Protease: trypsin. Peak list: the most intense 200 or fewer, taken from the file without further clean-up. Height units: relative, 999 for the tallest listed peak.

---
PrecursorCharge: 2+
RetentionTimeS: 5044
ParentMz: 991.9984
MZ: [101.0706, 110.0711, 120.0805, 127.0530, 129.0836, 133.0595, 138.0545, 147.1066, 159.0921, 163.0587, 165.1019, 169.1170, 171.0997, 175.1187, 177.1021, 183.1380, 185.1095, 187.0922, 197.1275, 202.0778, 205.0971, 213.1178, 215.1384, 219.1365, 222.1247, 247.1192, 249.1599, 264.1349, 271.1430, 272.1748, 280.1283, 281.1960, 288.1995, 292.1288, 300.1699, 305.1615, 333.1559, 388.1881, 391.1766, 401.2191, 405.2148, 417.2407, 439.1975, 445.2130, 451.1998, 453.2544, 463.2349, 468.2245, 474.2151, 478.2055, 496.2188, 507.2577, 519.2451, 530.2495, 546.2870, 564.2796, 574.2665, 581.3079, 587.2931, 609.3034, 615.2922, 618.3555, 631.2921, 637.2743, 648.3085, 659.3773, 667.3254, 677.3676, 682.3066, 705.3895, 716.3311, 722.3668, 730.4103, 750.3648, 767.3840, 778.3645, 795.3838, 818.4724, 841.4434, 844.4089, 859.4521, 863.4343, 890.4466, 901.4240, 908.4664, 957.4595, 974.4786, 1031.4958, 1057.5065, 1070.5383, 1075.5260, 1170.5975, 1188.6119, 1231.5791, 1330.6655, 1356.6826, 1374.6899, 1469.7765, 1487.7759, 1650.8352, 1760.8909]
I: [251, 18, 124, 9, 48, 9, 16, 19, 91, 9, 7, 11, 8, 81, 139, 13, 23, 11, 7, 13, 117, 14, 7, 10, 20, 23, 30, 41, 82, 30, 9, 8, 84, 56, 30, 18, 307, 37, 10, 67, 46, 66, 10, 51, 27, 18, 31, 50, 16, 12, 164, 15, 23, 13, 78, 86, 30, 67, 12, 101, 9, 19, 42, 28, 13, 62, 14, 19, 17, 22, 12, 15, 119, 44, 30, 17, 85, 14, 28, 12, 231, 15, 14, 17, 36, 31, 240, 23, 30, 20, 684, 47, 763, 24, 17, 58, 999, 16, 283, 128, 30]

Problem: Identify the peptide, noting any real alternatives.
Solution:
1) GFQYLWLTDEALEELR (high, 99%)

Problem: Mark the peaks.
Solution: 101.07: Imm-Q, 120.08: Imm-F, 159.09: Imm-W, 175.12: y1, 177.10: a2, 197.13: internal LT-H2O, 205.10: b2, 215.14: internal LT, 264.13: internal QY-CO, 272.17: internal LW-CO, 288.20: y2, 292.13: internal QY, 300.17: internal LW, 305.16: a3, 333.16: b3, 401.22: internal WLT, 405.21: internal QYL, 439.20: internal FQY, 463.23: internal YLW, 468.22: a4, 478.21: b4-H2O, 496.22: b4, 546.29: y4, 581.31: a5, 609.30: b5, 659.38: y5, 730.41: y6, 767.38: a6, 795.38: b6, 841.44: y7-H2O, 859.45: y7, 908.47: b7, 957.46: y8-NH3, 974.48: y8, 1057.51: y9-H2O, 1075.53: y9, 1170.60: y10-H2O, 1188.61: y10, 1356.68: y11-H2O, 1374.69: y11, 1469.78: y12-H2O, 1487.78: y12, 1650.84: y13, 1760.89: y14-H2O

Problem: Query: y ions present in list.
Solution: y1, y2, y4, y5, y6, y7, y8, y9, y10, y11, y12 and y13.

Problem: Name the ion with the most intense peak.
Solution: The annotation at m/z 1374.6899 is y11, which stands for the last 11 residues (WLTDEALEELR), charge 1+.

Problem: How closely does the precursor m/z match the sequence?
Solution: That is an error of +1.9 ppm, since the calculated m/z is 991.9965.